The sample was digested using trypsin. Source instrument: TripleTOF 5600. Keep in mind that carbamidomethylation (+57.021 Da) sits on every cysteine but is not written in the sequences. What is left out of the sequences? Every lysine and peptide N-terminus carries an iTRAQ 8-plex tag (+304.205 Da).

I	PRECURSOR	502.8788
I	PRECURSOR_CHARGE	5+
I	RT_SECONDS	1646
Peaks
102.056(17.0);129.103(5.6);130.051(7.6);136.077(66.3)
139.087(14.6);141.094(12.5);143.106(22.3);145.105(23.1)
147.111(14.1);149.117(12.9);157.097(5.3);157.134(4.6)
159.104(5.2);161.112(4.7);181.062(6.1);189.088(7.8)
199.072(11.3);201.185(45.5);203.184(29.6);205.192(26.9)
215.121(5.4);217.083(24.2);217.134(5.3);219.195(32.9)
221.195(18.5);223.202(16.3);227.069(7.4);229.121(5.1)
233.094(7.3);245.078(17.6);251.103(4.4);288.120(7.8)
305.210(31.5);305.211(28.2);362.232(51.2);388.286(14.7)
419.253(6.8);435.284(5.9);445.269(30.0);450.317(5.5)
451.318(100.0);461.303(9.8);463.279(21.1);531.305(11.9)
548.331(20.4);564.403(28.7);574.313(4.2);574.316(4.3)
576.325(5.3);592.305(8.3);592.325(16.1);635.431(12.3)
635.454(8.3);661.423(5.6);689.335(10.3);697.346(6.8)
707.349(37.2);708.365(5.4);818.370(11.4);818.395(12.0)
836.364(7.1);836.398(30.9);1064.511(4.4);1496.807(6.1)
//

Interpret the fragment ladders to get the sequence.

A neutral mass of 2509.358 Da follows from the precursor at m/z 502.8788 with charge 5+.

y-ion ladder, read starting at the C-terminus, from H2O plus a proton (19.018):
y1 451.318: +432.300 = K(+304.21)
y2 564.403: +113.085 = L/I
y3 635.431: +71.028 = A
Taking the last y ion from MH+ leaves 1874.93 = unidentified residues

We read the b series from the N-terminus, starting from a proton (1.007):
b1 362.232: +361.225 = G with the terminal +304.21
b2 463.279: +101.047 = T
b3 592.325: +129.046 = E
b4 707.349: +115.024 = D
b5 836.398: +129.049 = E
b7 1064.511: +228.113 = a gap that could be D + L/I, or E + V, or M + P
b8 1496.807: +432.296 = K(+304.21)

Joining the ladders at b 1496.807 and y 635.431: 379.13 = unidentified residues

Sequence with mass gaps: GTEDE{228.113}K{379.13}ALK. Each L may be isoleucine.

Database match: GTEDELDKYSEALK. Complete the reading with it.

The gap of 228.113 is LD, calculated 228.111.
The gap of 379.13 is YSE, calculated 379.138.
Peptide mass: 2509.368 Da (calculated).

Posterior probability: 0.99
Peaks accounted for:
451.32	y1
564.40	y2
635.43	y3
362.23	b1
463.28	b2
592.33	b3
707.35	b4
836.40	b5
1064.51	b7
1496.81	b8
445.27	b2-H2O
574.31	b3-H2O
689.34	b4-H2O
818.40	b5-H2O
435.28	a2
189.09	internal SE-CO
199.07	internal SE-H2O
217.08	internal SE
227.07	internal ED-H2O
233.09	internal YS-H2O
245.08	internal ED
251.10	internal YS
288.12	internal SEA
548.33	internal DK
661.42	internal LDK
102.06	imm. E
136.08	imm. Y
305.21	intact tag